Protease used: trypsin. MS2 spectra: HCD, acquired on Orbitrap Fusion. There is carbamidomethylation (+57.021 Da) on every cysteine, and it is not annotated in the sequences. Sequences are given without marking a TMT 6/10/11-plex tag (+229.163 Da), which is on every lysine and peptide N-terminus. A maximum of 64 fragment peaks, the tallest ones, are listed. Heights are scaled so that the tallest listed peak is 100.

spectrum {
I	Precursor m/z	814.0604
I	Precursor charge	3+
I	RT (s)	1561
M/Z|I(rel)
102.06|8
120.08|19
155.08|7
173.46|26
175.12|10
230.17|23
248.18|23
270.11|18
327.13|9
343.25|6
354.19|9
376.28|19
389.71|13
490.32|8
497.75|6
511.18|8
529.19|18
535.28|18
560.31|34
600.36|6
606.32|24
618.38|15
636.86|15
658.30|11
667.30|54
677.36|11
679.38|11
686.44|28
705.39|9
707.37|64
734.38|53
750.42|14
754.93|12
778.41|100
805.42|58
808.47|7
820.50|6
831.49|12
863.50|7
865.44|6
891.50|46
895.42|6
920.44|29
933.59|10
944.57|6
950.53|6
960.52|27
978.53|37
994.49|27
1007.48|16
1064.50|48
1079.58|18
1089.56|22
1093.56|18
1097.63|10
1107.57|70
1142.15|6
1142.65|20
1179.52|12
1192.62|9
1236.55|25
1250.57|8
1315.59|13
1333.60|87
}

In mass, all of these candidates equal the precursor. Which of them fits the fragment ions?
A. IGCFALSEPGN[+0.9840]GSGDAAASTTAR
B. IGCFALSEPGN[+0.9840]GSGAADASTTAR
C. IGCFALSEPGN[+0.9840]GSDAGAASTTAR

C: IGCFALSEPGN[+0.9840]GSDAGAASTTAR.

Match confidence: 0.99
Fragment ions:
E immonium 102.06
F immonium 120.08
int PG 155.08
y1 175.12
intact tag 230.17
int PGN[+0.9840] 270.11
int PGN[+0.9840]G 327.13
b1 343.25
int PGN[+0.9840]GSD 529.19
y5 535.28
b3 560.31
y6 606.32
y15-H2O 2+ 658.30
y15 2+ 667.30
y7 677.36
a4 679.38
b4 707.37
y8 734.38
a5 750.42
b5 778.41
y9 805.42
a6 863.50
b6 891.50
y10 920.44
a7 950.53
b7-H2O 960.52
b7 978.53
y11 1007.48
y12 1064.50
a8 1079.58
b8-H2O 1089.56
b8 1107.57
y13 1179.52
y14 1236.55
y15-H2O 1315.59
y15 1333.60